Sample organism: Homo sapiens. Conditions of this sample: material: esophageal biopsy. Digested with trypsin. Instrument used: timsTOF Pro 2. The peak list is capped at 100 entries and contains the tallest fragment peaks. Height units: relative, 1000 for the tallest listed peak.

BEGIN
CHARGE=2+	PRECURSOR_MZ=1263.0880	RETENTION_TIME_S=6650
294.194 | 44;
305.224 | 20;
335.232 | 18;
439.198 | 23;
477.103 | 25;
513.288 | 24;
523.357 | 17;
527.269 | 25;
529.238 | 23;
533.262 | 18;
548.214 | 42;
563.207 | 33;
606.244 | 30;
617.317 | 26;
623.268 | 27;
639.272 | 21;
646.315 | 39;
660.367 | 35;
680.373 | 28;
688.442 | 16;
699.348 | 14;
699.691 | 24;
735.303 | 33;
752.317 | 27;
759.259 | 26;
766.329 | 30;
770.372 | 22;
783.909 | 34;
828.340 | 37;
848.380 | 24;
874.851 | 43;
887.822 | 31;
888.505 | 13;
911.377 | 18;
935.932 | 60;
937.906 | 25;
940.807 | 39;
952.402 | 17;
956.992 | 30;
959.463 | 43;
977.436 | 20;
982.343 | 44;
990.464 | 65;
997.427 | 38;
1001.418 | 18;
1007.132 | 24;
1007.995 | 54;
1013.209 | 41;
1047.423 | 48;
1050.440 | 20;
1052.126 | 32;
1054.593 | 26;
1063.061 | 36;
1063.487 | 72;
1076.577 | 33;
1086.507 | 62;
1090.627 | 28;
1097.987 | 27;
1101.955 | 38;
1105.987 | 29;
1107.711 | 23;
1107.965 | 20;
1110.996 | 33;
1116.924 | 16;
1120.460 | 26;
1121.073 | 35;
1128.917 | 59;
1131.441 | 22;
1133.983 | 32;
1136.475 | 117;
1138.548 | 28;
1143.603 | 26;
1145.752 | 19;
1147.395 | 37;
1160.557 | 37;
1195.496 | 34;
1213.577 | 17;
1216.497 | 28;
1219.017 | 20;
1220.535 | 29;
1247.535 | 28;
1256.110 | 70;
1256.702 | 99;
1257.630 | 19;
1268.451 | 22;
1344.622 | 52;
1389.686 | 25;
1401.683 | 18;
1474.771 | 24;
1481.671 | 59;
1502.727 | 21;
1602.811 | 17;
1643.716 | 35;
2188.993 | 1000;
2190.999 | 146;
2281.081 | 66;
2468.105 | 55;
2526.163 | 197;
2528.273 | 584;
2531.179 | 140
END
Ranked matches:
1. GVFEAIVDQSPFVPEETM[Oxidation]EEQK | 60%
Labelled peaks: 533.262 [y4], 617.317 [b6], 959.463 [b9], 1136.475 [y9], 1389.686 [b13], 2468.105 [y21]